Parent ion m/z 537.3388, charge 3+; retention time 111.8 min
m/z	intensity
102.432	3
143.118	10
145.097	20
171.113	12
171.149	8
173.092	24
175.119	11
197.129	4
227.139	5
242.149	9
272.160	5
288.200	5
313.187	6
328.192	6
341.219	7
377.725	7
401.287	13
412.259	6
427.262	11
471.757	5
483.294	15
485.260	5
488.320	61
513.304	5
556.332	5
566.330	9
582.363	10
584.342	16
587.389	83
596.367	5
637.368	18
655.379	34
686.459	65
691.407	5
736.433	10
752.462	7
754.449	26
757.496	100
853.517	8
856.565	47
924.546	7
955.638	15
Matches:
- TAVGLAAAVVAVVSLLR (confidence 99%)
Modified residues: none
Molecular formula: C73H132N20O20
Calculated monoisotopic mass: 1608.9927 Da
Mass error: +1.2 ppm
Matched intensity: 86%
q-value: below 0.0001
Species: Toxoplasma gondii
Measured neutral mass: 1608.995 Da
Labelled peaks: 175.119 is y1; 288.200 is y2; 401.287 is y3; 488.320 is y4; 587.389 is y5; 686.459 is y6; 757.496 is y7; 856.565 is y8; 955.638 is y9; 173.092 is b2; 272.160 is b3; 513.304 is b6; 584.342 is b7; 655.379 is b8; 754.449 is b9; 853.517 is b10; 924.546 is b11; 566.330 is b7-H2O; 637.368 is b8-H2O; 736.433 is b9-H2O; 145.097 is a2; 143.118 is int AV-CO; 171.113 is int AV; 242.149 is int GLA; 313.187 is int GLAA; 341.219 is int AVGL

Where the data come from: The sample originates from Toxoplasma gondii ME49. Sample conditions: strain: ME49; extract: in-gel tryptic digest. The enzyme used for digestion was trypsin. Spectrometer: Orbitrap Eclipse.